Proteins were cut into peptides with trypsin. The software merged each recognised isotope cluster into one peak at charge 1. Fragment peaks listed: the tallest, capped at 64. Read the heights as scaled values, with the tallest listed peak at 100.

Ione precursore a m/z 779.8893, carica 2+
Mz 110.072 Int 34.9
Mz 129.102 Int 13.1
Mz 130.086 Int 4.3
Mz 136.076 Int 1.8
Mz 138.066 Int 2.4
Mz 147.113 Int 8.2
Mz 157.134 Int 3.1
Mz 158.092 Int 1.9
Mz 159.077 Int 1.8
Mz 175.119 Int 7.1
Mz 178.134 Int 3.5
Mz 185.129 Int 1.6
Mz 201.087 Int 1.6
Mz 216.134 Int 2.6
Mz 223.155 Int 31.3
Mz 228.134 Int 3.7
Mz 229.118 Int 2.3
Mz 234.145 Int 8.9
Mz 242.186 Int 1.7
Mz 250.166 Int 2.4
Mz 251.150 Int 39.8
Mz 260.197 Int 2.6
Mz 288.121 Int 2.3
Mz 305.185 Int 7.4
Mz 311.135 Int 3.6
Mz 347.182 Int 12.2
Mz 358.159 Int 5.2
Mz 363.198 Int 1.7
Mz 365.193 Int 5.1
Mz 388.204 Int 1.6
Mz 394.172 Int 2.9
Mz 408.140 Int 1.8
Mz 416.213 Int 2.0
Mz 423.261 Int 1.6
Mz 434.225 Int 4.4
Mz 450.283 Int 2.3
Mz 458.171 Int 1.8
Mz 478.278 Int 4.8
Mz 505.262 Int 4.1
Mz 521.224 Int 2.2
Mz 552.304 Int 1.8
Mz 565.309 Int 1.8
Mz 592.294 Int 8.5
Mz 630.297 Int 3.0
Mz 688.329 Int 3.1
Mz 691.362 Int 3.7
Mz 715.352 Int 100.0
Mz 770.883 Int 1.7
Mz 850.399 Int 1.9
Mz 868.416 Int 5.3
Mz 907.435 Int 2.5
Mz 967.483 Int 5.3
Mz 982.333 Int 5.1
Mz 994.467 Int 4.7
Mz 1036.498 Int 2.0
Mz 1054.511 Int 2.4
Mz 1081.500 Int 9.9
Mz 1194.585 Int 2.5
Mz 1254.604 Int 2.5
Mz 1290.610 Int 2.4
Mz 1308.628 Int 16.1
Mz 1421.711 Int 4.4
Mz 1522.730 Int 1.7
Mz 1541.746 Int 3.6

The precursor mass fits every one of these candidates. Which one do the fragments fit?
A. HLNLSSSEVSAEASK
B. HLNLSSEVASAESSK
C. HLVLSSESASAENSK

It is A, HLNLSSSEVSAEASK. b and y ions with a match: 21 for A, 12 for B and 5 for C.

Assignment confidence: 0.99
Annotated peaks:
* 110.072 = immonium H
* 129.102 = y1-H2O
* 130.086 = y1-NH3
* 147.113 = y1
* 159.077 = internal SA
* 201.087 = internal AE
* 216.134 = y2-H2O
* 223.155 = a2
* 228.134 = internal LN
* 229.118 = internal EV
* 234.145 = y2
* 251.150 = b2
* 288.121 = internal SAE
* 305.185 = y3
* 347.182 = b3-H2O
* 365.193 = b3
* 416.213 = y4-H2O
* 434.225 = y4
* 450.283 = a4
* 478.278 = b4
* 505.262 = y5
* 565.309 = b5
* 592.294 = y6
* 691.362 = y7
* 770.883 = parent-H2O²⁺
* 850.399 = b8-H2O
* 868.416 = b8
* 907.435 = y9
* 967.483 = b9
* 994.467 = y10
* 1036.498 = b10-H2O
* 1054.511 = b10
* 1081.500 = y11
* 1194.585 = y12
* 1254.604 = b12
* 1290.610 = y13-H2O
* 1308.628 = y13
* 1421.711 = y14